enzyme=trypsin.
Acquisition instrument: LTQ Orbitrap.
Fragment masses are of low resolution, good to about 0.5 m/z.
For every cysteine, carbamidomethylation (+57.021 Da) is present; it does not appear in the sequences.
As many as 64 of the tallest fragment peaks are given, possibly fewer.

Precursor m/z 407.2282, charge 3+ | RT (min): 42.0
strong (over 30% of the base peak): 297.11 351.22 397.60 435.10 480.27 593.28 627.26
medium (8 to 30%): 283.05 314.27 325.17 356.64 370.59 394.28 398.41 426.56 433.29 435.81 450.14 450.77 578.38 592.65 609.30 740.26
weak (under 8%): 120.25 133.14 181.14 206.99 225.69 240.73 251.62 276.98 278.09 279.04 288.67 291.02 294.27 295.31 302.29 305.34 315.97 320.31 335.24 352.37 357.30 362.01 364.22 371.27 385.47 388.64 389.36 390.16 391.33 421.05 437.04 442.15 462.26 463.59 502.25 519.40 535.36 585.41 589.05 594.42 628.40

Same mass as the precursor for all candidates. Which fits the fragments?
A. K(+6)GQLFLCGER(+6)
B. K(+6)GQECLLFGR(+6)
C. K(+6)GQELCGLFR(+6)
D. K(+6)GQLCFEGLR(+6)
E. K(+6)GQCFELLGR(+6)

Answer: D
The matched b and y ions number 6 for A, 7 for B, 5 for C, 17 for D and 13 for E.

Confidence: 99%
Ions assigned: 181.14: y1, 294.27: y2, 351.22: y3, 480.27: y4, 627.26: y5, 314.27: y5^2+, 394.28: y6^2+, 450.77: y7^2+, 320.31: b3, 433.29: b4, 593.28: b5, 297.11: b5^2+, 740.26: b6, 370.59: b6^2+, 435.10: b7^2+, 462.26: y4-H2O, 609.30: y5-H2O, 352.37: y3 iso1, 594.42: b5 iso1, 628.40: y5 iso1